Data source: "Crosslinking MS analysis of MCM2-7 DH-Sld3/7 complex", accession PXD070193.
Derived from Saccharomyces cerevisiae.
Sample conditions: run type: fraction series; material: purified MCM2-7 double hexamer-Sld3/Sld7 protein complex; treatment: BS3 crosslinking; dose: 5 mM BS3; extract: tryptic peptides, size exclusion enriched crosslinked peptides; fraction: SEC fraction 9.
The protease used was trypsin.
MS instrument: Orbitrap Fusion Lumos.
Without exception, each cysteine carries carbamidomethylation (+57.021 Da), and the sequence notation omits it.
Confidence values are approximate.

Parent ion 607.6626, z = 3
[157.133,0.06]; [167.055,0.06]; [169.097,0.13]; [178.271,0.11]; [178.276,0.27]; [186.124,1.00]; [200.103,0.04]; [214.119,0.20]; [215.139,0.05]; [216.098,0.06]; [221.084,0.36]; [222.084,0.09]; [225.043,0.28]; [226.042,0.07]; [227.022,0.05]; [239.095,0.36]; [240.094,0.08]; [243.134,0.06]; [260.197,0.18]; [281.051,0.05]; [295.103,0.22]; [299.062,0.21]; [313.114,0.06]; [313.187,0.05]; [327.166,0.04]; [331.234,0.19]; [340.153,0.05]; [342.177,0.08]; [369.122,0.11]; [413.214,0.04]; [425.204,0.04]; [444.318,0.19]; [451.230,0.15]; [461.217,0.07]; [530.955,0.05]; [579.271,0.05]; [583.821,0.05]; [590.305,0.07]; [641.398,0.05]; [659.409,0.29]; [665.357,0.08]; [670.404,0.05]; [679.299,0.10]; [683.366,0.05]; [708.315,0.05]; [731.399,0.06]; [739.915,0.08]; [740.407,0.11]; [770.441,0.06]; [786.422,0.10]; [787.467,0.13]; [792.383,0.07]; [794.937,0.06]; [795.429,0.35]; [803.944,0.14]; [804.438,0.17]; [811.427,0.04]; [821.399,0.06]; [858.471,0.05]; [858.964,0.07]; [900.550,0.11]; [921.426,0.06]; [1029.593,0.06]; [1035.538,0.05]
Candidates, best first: unassigned
Measured neutral mass: 1819.966 Da